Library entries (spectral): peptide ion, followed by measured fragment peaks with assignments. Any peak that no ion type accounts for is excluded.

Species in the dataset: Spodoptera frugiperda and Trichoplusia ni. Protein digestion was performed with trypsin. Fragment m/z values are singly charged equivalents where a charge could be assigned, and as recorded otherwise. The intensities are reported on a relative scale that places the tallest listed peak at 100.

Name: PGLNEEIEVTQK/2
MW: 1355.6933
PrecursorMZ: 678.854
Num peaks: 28
127.087 17 a2+
129.102 51 y1-H2O+
130.086 27 y1-NH3+
147.113 49 y1+
155.081 100 b2+
240.171 7 a3+
257.161 15 y2-H2O+
258.144 34 y2-NH3+
268.165 23 b3+
275.171 13 y2+
365.182 11 b4-NH3+
373.135 13 int. NEE
376.220 45 y3+
382.209 14 b4+
475.287 19 y4+
486.220 9 int. LNEE
494.226 9 b5-NH3+
511.251 11 b5+
604.333 18 y5+
623.269 9 b6-NH3+
640.293 18 b6+
717.416 15 y6+
753.378 11 b7+
846.458 15 y7+
882.419 17 b8+
975.499 10 y8+
1089.541 16 y9+
1259.642 13 y11+
Estimated probability: 99%

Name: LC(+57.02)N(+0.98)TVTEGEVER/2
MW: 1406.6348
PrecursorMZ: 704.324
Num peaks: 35
112.087 2 immonium R-NH3
133.043 9 immonium C(cam)
158.092 6 y1-NH3+
173.129 4 int. TV-CO
175.119 36 y1+
183.113 5 int. TV-H2O
201.124 5 int. TV
217.082 7 int. N(+0.98)T
229.118 4 int. EV
231.097 3 int. TE
246.127 14 a2+
274.122 32 b2+
276.065 23 int. C(+57.02)N(+0.98)
287.134 3 y2-NH3+
304.161 6 y2+
359.102 20 int. C(+57.02)N(+0.98)T-H2O
377.112 17 int. C(+57.02)N(+0.98)T
386.200 4 y3-NH3+
389.149 13 b3+
403.230 13 y3+
472.186 10 b4-H2O+
490.198 7 b4+
501.247 3 y9-H2O++
532.277 3 y4+
589.293 40 y5+
700.323 3 y6-H2O+
718.336 23 y6+
802.360 3 y7-NH3+
819.384 100 y7+
918.452 36 y8+
1001.495 4 y9-H2O+
1019.500 39 y9+
1116.516 13 y10-H2O+
1134.527 77 y10+
1294.562 8 y11+
Estimated probability: 99%

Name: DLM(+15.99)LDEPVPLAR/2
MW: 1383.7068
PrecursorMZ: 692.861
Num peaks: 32
158.093 2 y1-NH3+
169.134 8 int. PV-CO
175.119 23 y1+
183.149 4 int. PL-CO
197.129 8 int. PV
201.123 28 a2+
211.144 4 int. PL
229.117 20 b2+
233.132 19 int. LM(+15.99)-CO
245.076 3 int. DE
246.156 7 y2+
261.127 20 int. LM(+15.99)
282.180 5 int. PLA
312.156 15 b3-CH4SO+
358.140 8 b3-H2O+
359.239 2 y3+
376.153 56 b3+
439.267 18 y4-NH3+
441.197 2 int. DEPV
456.293 48 y4+
489.239 2 b4+
505.194 3 int. M(+15.99)LDE
540.265 4 b5-CH4SO+
555.362 3 y5+
652.414 100 y6+
669.307 3 b6-CH4SO+
763.446 14 y7-H2O+
781.456 53 y7+
878.467 5 y8-H2O+
896.483 54 y8+
1009.568 38 y9+
1092.606 8 y10-CH4SO+
Estimated probability: 99%